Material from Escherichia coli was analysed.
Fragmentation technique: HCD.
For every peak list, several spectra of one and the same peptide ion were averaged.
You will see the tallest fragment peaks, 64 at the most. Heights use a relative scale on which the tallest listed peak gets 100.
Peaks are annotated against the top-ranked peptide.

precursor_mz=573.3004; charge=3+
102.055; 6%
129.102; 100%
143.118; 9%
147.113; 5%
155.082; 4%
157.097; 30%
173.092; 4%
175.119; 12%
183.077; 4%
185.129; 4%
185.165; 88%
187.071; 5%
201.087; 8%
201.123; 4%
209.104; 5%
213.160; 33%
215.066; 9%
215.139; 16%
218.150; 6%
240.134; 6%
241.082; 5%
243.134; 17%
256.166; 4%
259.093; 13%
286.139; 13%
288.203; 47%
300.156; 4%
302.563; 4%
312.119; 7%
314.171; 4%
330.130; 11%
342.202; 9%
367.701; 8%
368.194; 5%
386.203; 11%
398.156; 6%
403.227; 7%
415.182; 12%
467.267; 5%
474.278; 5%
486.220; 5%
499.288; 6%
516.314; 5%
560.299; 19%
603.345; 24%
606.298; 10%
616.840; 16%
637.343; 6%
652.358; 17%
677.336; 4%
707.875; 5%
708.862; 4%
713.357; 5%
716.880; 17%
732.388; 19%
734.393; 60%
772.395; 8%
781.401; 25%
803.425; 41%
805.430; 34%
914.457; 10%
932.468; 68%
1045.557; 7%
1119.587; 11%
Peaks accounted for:
y1 +K 147.113
y4 +NGR 474.278
y5 +Y 637.343
y6 +P 734.393
y6++ 367.701
y7 +A 805.430
y8++ +K 467.267
y10 +GE 1119.587
y10++ 560.299
y11++ +L 616.840
y12++ +A 652.358
y13++ +E 716.880
y14++ +E 781.401
b1 +(carb)-I 157.097
b2 +E 286.139
b3 +E 415.182
b4 +A 486.220
y13-H2O++ 707.875
y14-H2O++ 772.395
a1 129.102
internal-EA-CO 173.092
internal-EA-H2O 183.077
internal-AL 185.129
internal-GE 187.071
internal-EA 201.087
internal-EE-H2O 241.082
internal-EE 259.093
internal-LGE 300.156
internal-EEA-H2O 312.119
internal-EAL 314.171
internal-EEA 330.130
internal-GEKA 386.203
immonium E 102.055
Proposed sequence: (carb)-IEEALGEKAPYNGRK - 0.99
PTMs: carbamylation on the N-terminus
Calculated monoisotopic mass: 1716.8795 Da
Organism: Escherichia coli